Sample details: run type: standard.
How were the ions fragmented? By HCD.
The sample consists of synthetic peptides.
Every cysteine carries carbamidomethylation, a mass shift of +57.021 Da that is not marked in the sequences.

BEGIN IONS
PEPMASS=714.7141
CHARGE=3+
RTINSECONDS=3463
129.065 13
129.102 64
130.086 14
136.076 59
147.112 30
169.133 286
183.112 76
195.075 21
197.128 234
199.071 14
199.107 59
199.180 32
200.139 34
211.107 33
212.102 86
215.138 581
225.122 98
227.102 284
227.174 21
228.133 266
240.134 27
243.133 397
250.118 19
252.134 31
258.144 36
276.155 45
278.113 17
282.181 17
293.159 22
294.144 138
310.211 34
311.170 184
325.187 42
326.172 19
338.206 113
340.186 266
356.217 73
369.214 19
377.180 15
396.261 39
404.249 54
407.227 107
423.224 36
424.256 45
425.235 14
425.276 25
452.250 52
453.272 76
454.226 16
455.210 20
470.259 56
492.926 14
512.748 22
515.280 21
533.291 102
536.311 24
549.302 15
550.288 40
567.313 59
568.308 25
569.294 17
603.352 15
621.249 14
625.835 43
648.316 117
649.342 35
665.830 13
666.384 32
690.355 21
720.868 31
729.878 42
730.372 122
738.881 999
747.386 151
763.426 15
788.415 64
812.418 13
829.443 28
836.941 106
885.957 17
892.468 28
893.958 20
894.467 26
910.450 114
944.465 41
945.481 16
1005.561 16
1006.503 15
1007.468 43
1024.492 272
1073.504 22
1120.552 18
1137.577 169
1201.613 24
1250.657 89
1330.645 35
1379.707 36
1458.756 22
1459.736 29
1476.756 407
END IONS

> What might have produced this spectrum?
* ELLNPVPEIINYVDEKEK 99%

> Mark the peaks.
  129.102 y_1-H2O
  130.086 y_1-NH3
  136.076 imm Y
  147.112 y_1
  169.133 internal PV-CO
  197.128 internal PV
  199.107 internal PE-CO
  199.180 internal LL-CO
  200.139 internal LN-CO
  212.102 internal NP
  215.138 a_2
  225.122 b_2-H2O
  227.102 internal PE
  227.174 internal LL
  228.133 internal LN
  243.133 b_2
  250.118 internal NY-CO
  258.144 y_2-H2O
  276.155 y_2
  278.113 internal NY
  311.170 internal NPV
  325.187 internal LNP
  326.172 internal VPE
  338.206 b_3-H2O
  340.186 internal PEI
  356.217 b_3
  377.180 internal NYV
  404.249 y_3
  423.224 internal PVPE
  424.256 internal LNPV
  452.250 b_4-H2O
  453.272 internal PEII
  470.259 b_4
  512.748 y_8^2
  515.280 y_4-H2O
  533.291 y_4
  549.302 b_5-H2O
  550.288 b_5-NH3
  567.313 b_5
  569.294 y_9^2
  625.835 y_10^2
  648.316 y_5
  666.384 b_6
  690.355 y_11^2
  729.878 y_12-H2O^2
  730.372 internal PEIINY
  738.881 y_12^2
  747.386 y_6
  763.426 b_7
  788.415 y_13^2
  836.941 y_14^2
  892.468 b_8
  893.958 y_15^2
  894.467 y_15^2 13C
  910.450 y_7
  1005.561 b_9
  1007.468 y_8-NH3
  1024.492 y_8
  1120.552 y_9-NH3
  1137.577 y_9
  1250.657 y_10
  1379.707 y_11
  1458.756 y_12-H2O
  1459.736 y_12-NH3
  1476.756 y_12